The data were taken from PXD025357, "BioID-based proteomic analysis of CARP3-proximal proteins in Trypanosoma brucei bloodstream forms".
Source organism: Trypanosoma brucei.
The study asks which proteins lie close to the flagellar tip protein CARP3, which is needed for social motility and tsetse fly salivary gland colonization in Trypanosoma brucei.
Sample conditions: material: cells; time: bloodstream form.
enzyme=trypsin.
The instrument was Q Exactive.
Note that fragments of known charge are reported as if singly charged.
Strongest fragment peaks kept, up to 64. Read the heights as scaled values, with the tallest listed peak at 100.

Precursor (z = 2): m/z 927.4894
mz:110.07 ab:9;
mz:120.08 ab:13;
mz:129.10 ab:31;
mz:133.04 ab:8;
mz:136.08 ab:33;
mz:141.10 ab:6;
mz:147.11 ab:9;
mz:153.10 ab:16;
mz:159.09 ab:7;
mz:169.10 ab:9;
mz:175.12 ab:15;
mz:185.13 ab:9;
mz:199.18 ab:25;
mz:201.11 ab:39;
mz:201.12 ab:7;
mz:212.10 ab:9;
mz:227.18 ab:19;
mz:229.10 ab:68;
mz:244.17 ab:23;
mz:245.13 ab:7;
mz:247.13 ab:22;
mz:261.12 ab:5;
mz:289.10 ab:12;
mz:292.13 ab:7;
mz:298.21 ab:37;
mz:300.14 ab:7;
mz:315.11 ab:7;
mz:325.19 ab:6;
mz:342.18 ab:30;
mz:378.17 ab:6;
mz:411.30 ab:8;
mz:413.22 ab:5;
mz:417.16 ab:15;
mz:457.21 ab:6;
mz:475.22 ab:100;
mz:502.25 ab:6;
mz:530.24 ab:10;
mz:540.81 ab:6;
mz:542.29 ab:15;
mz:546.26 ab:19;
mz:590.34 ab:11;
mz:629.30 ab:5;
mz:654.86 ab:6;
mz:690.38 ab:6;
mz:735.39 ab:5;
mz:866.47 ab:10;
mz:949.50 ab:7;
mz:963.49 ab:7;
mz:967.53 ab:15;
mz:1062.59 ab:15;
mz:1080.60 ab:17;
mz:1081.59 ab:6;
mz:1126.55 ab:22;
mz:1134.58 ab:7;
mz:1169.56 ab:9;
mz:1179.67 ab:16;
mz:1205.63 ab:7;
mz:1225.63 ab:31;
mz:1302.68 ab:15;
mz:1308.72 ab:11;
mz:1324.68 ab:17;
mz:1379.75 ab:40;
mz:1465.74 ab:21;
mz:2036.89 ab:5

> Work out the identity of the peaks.
247.13: y2; 378.17: y3; 475.22: y4; 546.26: y5; 542.29: b5; 866.47: b8; 967.53: b9; 1080.60: b10; 540.81: b10(2+); 1179.67: b11; 590.34: b11(2+); 1308.72: b12; 654.86: b12(2+); 1379.75: b13; 690.38: b13(2+); 457.21: y4-H2O; 735.39: b7-H2O; 949.50: b9-H2O; 1062.59: b10-H2O; 300.14: int(APM); 325.19: int(PNL); 342.18: int(PML); 413.22: int(APML)

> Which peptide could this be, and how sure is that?
KLANDPNLTLVEAPMLD
Estimated confidence: 99%

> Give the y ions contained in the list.
y2, y3, y4 and y5.

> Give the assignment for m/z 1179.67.
The peak at m/z 1179.67 belongs to b11, i.e. the first 11 residues (KLANDPNLTLV), charge 1+.